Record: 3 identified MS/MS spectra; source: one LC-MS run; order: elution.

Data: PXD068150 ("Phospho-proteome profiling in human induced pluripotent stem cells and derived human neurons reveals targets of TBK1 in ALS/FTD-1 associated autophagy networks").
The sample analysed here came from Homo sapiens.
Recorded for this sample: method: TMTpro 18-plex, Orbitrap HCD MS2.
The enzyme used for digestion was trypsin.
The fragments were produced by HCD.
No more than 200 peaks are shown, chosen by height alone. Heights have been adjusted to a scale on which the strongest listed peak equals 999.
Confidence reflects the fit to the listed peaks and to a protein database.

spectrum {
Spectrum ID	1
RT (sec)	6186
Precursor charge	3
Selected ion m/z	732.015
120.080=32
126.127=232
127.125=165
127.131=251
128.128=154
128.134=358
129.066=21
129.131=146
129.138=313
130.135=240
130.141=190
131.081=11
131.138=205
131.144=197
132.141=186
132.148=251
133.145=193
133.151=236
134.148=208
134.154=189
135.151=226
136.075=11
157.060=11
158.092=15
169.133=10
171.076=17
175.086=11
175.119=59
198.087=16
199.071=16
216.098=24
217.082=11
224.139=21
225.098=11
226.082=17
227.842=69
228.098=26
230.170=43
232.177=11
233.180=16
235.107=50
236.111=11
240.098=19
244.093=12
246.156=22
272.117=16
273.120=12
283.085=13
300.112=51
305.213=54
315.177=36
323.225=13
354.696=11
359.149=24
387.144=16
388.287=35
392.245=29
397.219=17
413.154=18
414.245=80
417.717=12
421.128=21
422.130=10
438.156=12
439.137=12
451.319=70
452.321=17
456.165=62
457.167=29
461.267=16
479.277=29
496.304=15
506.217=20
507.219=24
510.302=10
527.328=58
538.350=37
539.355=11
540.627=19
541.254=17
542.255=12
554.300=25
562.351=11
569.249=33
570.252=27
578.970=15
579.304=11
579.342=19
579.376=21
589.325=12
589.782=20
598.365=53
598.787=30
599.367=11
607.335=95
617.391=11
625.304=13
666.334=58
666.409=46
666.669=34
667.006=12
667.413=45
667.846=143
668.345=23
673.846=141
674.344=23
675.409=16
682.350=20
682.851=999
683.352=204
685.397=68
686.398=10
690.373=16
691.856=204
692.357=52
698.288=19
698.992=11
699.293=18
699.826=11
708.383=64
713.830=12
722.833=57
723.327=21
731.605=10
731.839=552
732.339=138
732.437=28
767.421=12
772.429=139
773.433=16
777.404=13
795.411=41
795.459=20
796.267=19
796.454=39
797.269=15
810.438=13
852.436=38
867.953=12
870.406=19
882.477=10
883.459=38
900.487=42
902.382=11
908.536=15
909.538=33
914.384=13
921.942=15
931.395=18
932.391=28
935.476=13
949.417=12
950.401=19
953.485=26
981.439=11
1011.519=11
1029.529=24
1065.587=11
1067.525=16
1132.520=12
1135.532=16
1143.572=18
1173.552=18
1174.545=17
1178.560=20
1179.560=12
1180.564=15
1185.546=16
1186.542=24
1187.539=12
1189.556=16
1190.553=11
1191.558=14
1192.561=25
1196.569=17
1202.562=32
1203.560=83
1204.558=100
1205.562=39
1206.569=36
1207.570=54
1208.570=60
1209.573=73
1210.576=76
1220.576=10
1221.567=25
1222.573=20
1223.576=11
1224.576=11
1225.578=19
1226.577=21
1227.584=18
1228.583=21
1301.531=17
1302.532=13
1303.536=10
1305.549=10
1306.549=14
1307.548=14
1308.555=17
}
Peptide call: [+304.2071]-SSQTSGTNEQSSAIVS[+79.9663]AR, probability 99%
Assigned peaks: 126.127 [tag reporter]; 127.125 [tag reporter]; 127.131 [tag reporter]; 128.128 [tag reporter]; 128.134 [tag reporter]; 129.131 [tag reporter]; 129.138 [tag reporter]; 130.135 [tag reporter]; 130.141 [tag reporter]; 131.138 [tag reporter]; 131.144 [tag reporter]; 132.141 [tag reporter]; 132.148 [tag reporter]; 133.145 [tag reporter]; 133.151 [tag reporter]; 134.148 [tag reporter]; 134.154 [tag reporter]; 135.151 [tag reporter]; 158.092 [y1-NH3]; 175.119 [y1]; 246.156 [y2]; 273.120 [int(GTN)]; 305.213 [cleaved tag]; 315.177 [y3-H3PO4]; 392.245 [b1]; 413.154 [y3]; 414.245 [y4-H3PO4]; 461.267 [b2-H2O]; 479.277 [b2]; 527.328 [y5-H3PO4]; 579.342 [a3]; 589.325 [b3-H2O]; 598.365 [y6-H3PO4]; 599.367 [y6-H3PO4 13C]; 607.335 [b3]; 625.304 [y5]; 685.397 [y7-H3PO4]; 686.398 [y7-H3PO4 13C]; 690.373 [b4-H2O]; 708.383 [b4]; 767.421 [a5]; 772.429 [y8-H3PO4]; 773.433 [y8-H3PO4 13C]; 777.404 [b5-H2O]; 795.411 [b5]; 852.436 [b6]; 870.406 [y8]; 900.487 [y9-H3PO4]; 935.476 [b7-H2O]; 953.485 [b7]; 981.439 [y9-NH3]; 1029.529 [y10-H3PO4]; 1067.525 [b8]; 1143.572 [y11-H3PO4]; 1178.560 [b9-H2O]; 1179.560 [b9-H2O 13C]; 1180.564 [b9-H2O 13C2]; 1196.569 [b9]

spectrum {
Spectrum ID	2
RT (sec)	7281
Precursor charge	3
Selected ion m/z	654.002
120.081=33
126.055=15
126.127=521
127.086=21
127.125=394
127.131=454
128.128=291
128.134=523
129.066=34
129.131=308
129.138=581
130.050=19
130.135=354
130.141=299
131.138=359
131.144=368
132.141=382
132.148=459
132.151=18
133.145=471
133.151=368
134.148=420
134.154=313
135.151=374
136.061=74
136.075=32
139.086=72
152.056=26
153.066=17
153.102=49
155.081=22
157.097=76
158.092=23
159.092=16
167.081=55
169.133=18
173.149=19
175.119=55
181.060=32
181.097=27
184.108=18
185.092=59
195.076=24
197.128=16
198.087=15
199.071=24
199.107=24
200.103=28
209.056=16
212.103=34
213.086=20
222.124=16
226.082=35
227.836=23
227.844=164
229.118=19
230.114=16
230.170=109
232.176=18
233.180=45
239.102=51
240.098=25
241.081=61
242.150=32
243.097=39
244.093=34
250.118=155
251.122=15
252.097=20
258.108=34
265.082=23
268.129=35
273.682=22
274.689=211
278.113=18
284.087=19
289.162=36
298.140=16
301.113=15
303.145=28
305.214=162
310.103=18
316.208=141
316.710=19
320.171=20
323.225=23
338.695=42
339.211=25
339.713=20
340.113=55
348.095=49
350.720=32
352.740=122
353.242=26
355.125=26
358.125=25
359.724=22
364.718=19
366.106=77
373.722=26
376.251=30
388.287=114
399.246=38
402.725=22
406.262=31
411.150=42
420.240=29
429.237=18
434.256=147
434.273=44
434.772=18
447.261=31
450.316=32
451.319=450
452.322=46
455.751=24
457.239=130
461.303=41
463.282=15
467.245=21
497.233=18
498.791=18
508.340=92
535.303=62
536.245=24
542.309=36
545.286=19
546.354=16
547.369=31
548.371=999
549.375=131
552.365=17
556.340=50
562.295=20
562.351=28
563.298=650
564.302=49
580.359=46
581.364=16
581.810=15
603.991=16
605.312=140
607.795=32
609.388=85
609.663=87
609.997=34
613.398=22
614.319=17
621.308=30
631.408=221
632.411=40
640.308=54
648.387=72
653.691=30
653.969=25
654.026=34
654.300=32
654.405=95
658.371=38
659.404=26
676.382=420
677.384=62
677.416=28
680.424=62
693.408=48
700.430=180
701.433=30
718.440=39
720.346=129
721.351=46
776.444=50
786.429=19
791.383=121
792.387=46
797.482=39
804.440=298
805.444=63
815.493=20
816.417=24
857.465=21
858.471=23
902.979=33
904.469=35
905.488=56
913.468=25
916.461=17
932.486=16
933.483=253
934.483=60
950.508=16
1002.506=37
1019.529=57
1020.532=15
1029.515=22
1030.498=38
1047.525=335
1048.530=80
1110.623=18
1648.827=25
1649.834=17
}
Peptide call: [+304.2071]-EELQENPST[+79.9663]PK[+304.2071], probability 98%
Assigned peaks: 126.127 [tag reporter]; 127.125 [tag reporter]; 127.131 [tag reporter]; 128.128 [tag reporter]; 128.134 [tag reporter]; 129.131 [tag reporter]; 129.138 [tag reporter]; 130.135 [tag reporter]; 130.141 [tag reporter]; 131.138 [tag reporter]; 131.144 [tag reporter]; 132.141 [tag reporter]; 132.148 [tag reporter]; 132.151 [tag reporter]; 133.145 [tag reporter]; 133.151 [tag reporter]; 134.148 [tag reporter]; 134.154 [tag reporter]; 135.151 [tag reporter]; 157.097 [int(PS-CO)]; 167.081 [int(PS-H2O)]; 184.108 [int(NP-CO)]; 185.092 [int(PS)]; 212.103 [int(NP)]; 226.082 [int(EN-H2O)]; 230.114 [int(QE-CO)]; 240.098 [int(QE-H2O)]; 242.150 [int(LQ)]; 244.093 [int(EN)]; 258.108 [int(QE)]; 274.689 [y2++]; 305.214 [cleaved tag]; 316.208 [y3-H3PO4++]; 316.710 [y3-H3PO4++ 13C]; 348.095 [int(PST[+79.9663]-H2O)]; 359.724 [y4-H3PO4++]; 366.106 [int(PST[+79.9663])]; 406.262 [a1]; 434.256 [b1]; 451.319 [y1]; 452.322 [y1 13C]; 457.239 [y5++]; 535.303 [a2]; 545.286 [b2-H2O]; 548.371 [y2]; 549.375 [y2 13C]; 563.298 [b2]; 564.302 [b2 13C]; 631.408 [y3-H3PO4]; 632.411 [y3-H3PO4 13C]; 648.387 [a3]; 658.371 [b3-H2O]; 676.382 [b3]; 677.384 [b3 13C]; 718.440 [y4-H3PO4]; 776.444 [a4]; 786.429 [b4-H2O]; 804.440 [b4]; 805.444 [b4 13C]; 815.493 [y5-H3PO4]; 816.417 [y4]; 905.488 [a5]; 913.468 [y5]; 916.461 [b5-NH3]; 933.483 [b5]; 934.483 [b5 13C]; 1019.529 [a6]; 1020.532 [a6 13C]; 1029.515 [b6-H2O]; 1030.498 [b6-NH3]; 1047.525 [b6]; 1048.530 [b6 13C]

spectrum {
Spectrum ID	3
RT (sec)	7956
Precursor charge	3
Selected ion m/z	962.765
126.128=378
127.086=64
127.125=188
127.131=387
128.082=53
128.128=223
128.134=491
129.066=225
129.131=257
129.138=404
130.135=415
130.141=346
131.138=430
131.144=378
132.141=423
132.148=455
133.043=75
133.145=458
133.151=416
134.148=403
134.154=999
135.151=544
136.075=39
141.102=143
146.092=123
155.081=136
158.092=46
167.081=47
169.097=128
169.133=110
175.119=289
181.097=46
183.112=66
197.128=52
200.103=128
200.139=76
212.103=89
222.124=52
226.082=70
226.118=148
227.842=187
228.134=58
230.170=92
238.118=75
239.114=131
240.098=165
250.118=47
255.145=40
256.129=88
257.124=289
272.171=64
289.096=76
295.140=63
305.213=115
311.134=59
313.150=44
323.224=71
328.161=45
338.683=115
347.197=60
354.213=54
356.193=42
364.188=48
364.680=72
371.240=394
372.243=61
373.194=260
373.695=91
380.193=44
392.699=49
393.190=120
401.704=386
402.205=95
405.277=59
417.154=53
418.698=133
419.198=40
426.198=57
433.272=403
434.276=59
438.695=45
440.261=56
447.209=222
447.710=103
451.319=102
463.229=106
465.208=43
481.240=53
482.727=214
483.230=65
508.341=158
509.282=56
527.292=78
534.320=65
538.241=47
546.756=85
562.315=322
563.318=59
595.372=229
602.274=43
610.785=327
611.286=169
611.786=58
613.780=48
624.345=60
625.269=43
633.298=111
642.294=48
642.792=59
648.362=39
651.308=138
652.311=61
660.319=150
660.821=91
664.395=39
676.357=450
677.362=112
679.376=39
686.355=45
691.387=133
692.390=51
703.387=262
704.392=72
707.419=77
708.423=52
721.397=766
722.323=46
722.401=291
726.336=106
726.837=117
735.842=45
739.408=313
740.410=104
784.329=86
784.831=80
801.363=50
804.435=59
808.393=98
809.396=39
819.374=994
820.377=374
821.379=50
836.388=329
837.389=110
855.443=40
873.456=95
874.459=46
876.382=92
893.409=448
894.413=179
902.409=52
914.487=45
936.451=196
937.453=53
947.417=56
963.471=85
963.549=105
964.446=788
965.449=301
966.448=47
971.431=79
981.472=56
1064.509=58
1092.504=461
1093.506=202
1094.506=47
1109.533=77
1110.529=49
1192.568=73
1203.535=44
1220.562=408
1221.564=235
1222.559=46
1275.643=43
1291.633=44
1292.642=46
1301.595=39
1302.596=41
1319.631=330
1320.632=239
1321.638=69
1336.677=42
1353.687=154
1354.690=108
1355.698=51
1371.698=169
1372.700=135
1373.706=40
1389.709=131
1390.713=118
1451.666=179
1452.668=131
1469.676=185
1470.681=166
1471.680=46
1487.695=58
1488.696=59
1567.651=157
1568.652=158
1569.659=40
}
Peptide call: [+304.2071]-QENC[+57.0215]GAQQVPAGPGTST[+79.9663]PPSS[+79.9663]PVR, probability 90%; or [+304.2071]-QENC[+57.0215]GAQQVPAGPGTS[+79.9663]TPPSS[+79.9663]PVR, probability 5%
Assigned peaks (first sequence): 126.128 [tag reporter]; 127.086 [int(GP-CO)]; 127.125 [tag reporter]; 127.131 [tag reporter]; 128.128 [tag reporter]; 128.134 [tag reporter]; 129.066 [int(GA)]; 129.131 [tag reporter]; 129.138 [tag reporter]; 130.135 [tag reporter]; 130.141 [tag reporter]; 131.138 [tag reporter]; 131.144 [tag reporter]; 132.141 [tag reporter]; 132.148 [tag reporter]; 133.043 [imm. C(cam)]; 133.145 [tag reporter]; 133.151 [tag reporter]; 134.148 [tag reporter]; 134.154 [tag reporter]; 135.151 [tag reporter]; 141.102 [int(PA-CO)]; 155.081 [int(GP)]; 158.092 [y1-NH3]; 169.097 [int(PA)]; 169.133 [int(VP-CO)]; 175.119 [y1]; 197.128 [int(VP)]; 200.103 [int(AQ)]; 200.139 [int(QV-CO)]; 212.103 [int(GPG)]; 226.118 [int(PAG)]; 228.134 [int(QV)]; 238.118 [int(PGT-H2O)]; 256.129 [int(PGT)]; 257.124 [int(QQ)]; 289.096 [int(C[+57.0215]GA)]; 305.213 [cleaved tag]; 313.150 [int(GPGT)]; 328.161 [int(AQQ)]; 354.213 [y3-NH3]; 356.193 [int(QQV)]; 371.240 [y3]; 372.243 [y3 13C]; 380.193 [int(PAGPG)]; 405.277 [a1]; 417.154 [int(C[+57.0215]GAQ)]; 433.272 [b1]; 434.276 [b1 13C]; 440.261 [y4-H3PO4]; 481.240 [int(PAGPGT)]; 527.292 [y5-H3PO4]; 534.320 [a2]; 538.241 [y4]; 562.315 [b2]; 563.318 [b2 13C]; 624.345 [y6-H3PO4]; 625.269 [y5]; 648.362 [a3]; 676.357 [b3]; 677.362 [b3 13C]; 721.397 [y7-H3PO4]; 722.323 [y6]; 722.401 [y7-H3PO4 13C]; 784.329 [y15++]; 784.831 [y15++ 13C]; 801.363 [y7-H2O]; 808.393 [a4]; 809.396 [a4 13C]; 819.374 [y7]; 820.377 [y7 13C]; 821.379 [y7 13C2]; 836.388 [b4]; 837.389 [b4 13C]; 876.382 [b5-NH3]; 893.409 [b5]; 894.413 [b5 13C]; 902.409 [y8-H3PO4]; 936.451 [a6]; 937.453 [a6 13C]; 947.417 [b6-NH3]; 964.446 [b6]; 965.449 [b6 13C]; 966.448 [b6 13C2]; 1064.509 [a7]; 1092.504 [b7]; 1093.506 [b7 13C]; 1094.506 [b7 13C2]; 1192.568 [a8]; 1203.535 [b8-NH3]; 1220.562 [b8]; 1221.564 [b8 13C]; 1222.559 [b8 13C2]; 1291.633 [a9]; 1292.642 [a9 13C]; 1302.596 [b9-NH3]; 1319.631 [b9]; 1320.632 [b9 13C]; 1321.638 [b9 13C2]; 1469.676 [y15-H3PO4]; 1470.681 [y15-H3PO4 13C]; 1471.680 [y15-H3PO4 13C2]; 1567.651 [y15]; 1568.652 [y15 13C]; 1569.659 [y15 13C2]